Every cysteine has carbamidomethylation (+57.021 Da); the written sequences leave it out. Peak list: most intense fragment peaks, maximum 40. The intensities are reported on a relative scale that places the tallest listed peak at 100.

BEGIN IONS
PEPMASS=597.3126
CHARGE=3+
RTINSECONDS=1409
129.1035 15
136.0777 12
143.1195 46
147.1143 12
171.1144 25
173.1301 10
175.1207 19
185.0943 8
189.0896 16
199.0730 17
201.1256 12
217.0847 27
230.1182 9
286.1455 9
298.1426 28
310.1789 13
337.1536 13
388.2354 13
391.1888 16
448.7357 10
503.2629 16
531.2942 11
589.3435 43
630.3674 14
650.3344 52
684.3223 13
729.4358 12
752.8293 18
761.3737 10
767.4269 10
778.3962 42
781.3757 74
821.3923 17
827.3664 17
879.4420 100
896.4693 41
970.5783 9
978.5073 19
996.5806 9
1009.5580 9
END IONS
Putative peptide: LSRPNAQELPSMYQR [fairly confident, 90%]
Modified residues: none | Calculated mass: 1788.8941 Da | Error: +12.2 ppm | Intensity explained: 38% | Measured neutral mass: 1788.916 Da | Order not fixed by the main ion series: L1-S2, R3-Q7, S11-Q14
Labelled peaks: y1 (175.1207) | y5 (684.3223) | y6 (781.3757) | y6(2+) (391.1888) | b2 (201.1256) | b7 (767.4269) | b8 (896.4693) | b8(2+) (448.7357) | b9 (1009.5580) | b8-NH3 (879.4420) | a2 (173.1301) | Y immonium (136.0777)

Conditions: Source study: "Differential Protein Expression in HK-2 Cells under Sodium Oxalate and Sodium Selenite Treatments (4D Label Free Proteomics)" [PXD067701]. Species sampled: Homo sapiens. Conditions of this sample: strain: HK-2; material: cells; treatment: sodium oxalate. Protease for the digest: trypsin. MS/MS on Q Exactive, fragmentation by HCD.